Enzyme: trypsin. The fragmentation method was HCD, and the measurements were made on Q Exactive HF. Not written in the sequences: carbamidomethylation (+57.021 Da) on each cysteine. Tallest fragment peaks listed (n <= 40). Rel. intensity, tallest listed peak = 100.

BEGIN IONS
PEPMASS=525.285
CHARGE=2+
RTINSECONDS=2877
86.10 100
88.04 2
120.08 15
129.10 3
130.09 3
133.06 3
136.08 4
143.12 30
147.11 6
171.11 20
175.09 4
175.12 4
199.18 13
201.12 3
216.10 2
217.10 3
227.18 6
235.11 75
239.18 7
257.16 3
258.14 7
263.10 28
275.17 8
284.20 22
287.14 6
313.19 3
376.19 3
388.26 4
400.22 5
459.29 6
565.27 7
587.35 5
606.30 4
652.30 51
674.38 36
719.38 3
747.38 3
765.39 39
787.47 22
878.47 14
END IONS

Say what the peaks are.
86.10 = imm L/I, 88.04 = a1, 120.08 = imm F, 129.10 = y1-H2O, 130.09 = y1-NH3, 147.11 = y1, 201.12 = int. LS, 216.10 = int. SQ, 235.11 = a2, 257.16 = y2-H2O, 258.14 = y2-NH3, 263.10 = b2, 275.17 = y2, 287.14 = int. SQA, 313.19 = int. QAL, 376.19 = b3, 388.26 = y3, 400.22 = int. LSQA, 459.29 = y4, 587.35 = y5, 674.38 = y6, 787.47 = y7

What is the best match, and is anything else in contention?
#1 DFLSQALQK (99%)

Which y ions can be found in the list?
y1, y2, y3, y4, y5, y6 and y7.

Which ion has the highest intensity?
m/z 86.10 = imm L/I; the immonium ion of leucine or isoleucine.

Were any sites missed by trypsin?
None.